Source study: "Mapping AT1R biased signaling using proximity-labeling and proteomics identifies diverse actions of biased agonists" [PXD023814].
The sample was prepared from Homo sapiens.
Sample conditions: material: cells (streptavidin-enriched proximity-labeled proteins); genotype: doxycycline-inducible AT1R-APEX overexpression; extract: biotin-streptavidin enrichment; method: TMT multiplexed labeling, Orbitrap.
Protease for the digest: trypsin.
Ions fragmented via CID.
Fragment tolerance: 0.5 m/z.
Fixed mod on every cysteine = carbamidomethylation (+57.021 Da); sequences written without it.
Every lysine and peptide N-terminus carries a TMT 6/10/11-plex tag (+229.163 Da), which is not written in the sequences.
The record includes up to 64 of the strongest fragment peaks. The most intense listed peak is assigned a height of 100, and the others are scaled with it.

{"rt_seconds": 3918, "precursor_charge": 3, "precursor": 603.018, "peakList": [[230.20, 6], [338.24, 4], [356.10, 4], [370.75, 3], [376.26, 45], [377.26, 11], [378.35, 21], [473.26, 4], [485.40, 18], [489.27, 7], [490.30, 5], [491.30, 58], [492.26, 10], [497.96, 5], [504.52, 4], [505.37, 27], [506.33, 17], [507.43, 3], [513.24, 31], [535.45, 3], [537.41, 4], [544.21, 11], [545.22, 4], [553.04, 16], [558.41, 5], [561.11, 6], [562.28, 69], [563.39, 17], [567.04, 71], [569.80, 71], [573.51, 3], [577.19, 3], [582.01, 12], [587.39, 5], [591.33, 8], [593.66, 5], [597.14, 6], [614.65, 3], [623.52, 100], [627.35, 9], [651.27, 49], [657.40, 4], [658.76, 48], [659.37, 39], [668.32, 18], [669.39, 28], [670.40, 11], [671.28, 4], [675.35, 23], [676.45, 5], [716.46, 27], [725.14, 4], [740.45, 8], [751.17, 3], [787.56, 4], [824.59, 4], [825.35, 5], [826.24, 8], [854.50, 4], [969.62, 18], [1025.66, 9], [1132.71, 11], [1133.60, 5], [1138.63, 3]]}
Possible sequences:
1) GLQVLNDYLADK - very strong, 99%
Modified residues: only the fixed ones | Elemental formula: C76[13C]8H137N17[15N]2O24 | Monoisotopic mass: 1806.0293 Da | Protein match: Elongation factor 1-beta (EEF1B2, P24534) | Organism: Homo sapiens | Neutral mass: 1806.032 Da | Peptide ends: one end was not made by the enzyme | Order not shown by the fragments: G1-V4
Identified fragments:
ion	m/z
y4(2+)	338.24
y1	376.26
y1 13C	377.26
y2-H2O	473.26
b7(2+)	485.40
y2	491.30
y2 13C	492.26
y3-H2O	544.21
y3-H2O 13C	545.22
y3	562.28
y3 13C	563.39
b8(2+)	567.04
y8-H2O(2+)	582.01
p-H2O(3+)	597.14
b9(2+)	623.52
b4	627.35
y4-H2O	657.40
b10(2+)	658.76
y4	675.35
y4 13C	676.45
b11(2+)	716.46
b5	740.45
b6	854.50
b7	969.62
b8	1132.71
b8 13C	1133.60